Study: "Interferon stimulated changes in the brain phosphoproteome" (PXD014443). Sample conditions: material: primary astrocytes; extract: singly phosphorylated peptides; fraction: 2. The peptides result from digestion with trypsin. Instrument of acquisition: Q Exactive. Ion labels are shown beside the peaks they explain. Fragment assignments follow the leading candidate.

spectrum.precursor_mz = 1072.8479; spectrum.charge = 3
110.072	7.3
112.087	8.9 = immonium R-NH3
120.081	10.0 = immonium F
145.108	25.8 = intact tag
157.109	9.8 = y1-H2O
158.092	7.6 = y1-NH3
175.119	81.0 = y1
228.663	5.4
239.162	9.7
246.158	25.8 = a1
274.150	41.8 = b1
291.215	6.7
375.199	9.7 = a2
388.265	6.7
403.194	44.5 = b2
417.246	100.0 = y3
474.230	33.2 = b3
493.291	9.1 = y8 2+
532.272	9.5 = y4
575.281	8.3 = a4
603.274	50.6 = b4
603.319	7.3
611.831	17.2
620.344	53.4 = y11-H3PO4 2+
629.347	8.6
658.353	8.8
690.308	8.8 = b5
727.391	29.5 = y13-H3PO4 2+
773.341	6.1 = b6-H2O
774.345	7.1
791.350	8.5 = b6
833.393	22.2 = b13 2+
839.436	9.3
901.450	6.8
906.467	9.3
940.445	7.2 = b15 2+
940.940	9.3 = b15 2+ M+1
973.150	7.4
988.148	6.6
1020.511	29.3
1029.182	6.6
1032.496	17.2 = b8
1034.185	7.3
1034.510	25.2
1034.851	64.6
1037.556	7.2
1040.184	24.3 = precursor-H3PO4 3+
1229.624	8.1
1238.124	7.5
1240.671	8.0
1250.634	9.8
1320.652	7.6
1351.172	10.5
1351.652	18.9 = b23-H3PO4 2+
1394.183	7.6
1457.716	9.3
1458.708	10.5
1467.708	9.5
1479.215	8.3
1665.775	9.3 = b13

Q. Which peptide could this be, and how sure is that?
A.
* [iTRAQ4plex]-EEAESTLQSFRQDVDNAS[Phospho]LARLDLER (99%)